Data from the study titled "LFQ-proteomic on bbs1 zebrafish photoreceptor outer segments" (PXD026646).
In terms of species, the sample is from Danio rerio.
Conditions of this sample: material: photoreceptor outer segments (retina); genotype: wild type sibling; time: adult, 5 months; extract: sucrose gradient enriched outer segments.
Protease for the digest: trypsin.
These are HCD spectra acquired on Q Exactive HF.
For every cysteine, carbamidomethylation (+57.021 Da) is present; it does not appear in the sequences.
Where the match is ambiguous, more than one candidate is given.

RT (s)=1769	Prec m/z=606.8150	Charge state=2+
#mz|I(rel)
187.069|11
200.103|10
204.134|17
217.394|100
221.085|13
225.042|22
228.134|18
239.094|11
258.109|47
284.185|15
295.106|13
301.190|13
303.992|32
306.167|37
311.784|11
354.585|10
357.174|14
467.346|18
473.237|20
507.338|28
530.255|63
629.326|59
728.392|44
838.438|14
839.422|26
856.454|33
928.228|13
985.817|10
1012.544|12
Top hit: AGEVQVVGGPDGK
Conf.: 99%
Close rivals: none
Modifications: none | Monoisotopic mass: 1211.6146 Da | Precursor mass error: +0.7 ppm | Intensity explained: 49% | Cleavages seen: 7 of 12 | Neutral mass: 1211.615 Da
Identified fragments:
204.134 → y2
473.237 → y5
530.255 → y6
629.326 → y7
728.392 → y8
856.454 → y9
258.109 → b3
357.174 → b4
838.438 → y9-H2O
839.422 → y9-NH3
228.134 → internal-VQ